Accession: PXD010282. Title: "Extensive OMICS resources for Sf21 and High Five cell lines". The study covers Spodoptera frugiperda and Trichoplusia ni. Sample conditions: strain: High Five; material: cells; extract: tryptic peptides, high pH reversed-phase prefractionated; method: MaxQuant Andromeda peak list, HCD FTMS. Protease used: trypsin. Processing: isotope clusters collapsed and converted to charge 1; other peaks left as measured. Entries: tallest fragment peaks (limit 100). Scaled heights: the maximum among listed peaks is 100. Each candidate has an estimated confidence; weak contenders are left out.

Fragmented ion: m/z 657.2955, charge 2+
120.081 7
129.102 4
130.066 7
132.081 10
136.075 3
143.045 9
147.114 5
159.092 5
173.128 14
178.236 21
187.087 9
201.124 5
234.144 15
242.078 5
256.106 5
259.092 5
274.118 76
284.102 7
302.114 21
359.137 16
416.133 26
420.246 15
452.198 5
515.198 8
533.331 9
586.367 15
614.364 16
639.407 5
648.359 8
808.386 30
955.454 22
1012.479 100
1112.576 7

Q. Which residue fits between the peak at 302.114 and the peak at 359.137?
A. The interval measures 57.023 and matches glycine (G), residue mass 57.021.

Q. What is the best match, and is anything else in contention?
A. DWGFC[Carbamidomethyl]DLSVSK [very strong, 99%]

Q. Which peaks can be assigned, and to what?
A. 120.081 Imm-F, 129.102 y1-18, 147.114 y1, 159.092 Imm-W, 173.128 int. LS-28, 201.124 int. LS, 234.144 y2, 274.118 a2, 284.102 b2-18, 302.114 b2, 359.137 b3, 420.246 y4, 533.331 y5, 648.359 y6, 808.386 y7, 955.454 y8, 1012.479 y9

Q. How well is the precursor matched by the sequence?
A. The deviation from the calculated m/z of 657.2952 is +0.5 ppm.

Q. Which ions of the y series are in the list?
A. y1, y2, y4, y5, y6, y7, y8 and y9.

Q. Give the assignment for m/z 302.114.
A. m/z 302.114 is b2: the first 2 residues (DW), charge 1+.

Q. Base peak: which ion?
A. What appears at m/z 1012.479 is y9, namely the last 9 residues (GFCDLSVSK), charge 1+.